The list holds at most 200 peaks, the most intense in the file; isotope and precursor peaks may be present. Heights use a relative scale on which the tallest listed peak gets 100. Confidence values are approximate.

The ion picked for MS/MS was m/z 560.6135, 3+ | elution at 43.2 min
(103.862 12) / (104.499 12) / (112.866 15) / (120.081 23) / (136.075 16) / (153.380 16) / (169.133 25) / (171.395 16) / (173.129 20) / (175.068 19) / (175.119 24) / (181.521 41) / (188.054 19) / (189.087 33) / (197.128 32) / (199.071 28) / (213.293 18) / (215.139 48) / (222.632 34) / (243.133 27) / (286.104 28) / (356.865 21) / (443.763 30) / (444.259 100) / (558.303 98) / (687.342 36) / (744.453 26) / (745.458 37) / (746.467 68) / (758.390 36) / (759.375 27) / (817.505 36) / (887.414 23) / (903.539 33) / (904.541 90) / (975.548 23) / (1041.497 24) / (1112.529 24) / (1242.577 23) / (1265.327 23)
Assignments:
y1	175.119
y4	444.259
y4^2	222.632
y5	558.303
y6	687.342
y7	758.390
y8	887.414
y10	1041.497
y11	1112.529
b2	243.133
a2	215.139
Best match: LEPVEAGPEAENPATR (99%)
Calculated mass: 1678.8162 Da
Error: +1.5 ppm
Share of listed intensity explained: 37%
Backbone bonds with an ion: 9 of 15
Precursor neutral mass: 1678.819 Da

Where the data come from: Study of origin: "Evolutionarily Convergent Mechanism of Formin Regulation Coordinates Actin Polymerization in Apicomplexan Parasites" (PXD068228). Biological source: Toxoplasma gondii ME49. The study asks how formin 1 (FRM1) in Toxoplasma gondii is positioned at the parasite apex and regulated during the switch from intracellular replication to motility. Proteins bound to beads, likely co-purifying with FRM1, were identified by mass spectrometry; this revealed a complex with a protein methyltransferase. The sample: strain: ME49; extract: in-gel tryptic digest. Proteins were subjected to digestion with trypsin. Spectrometer: Orbitrap Eclipse.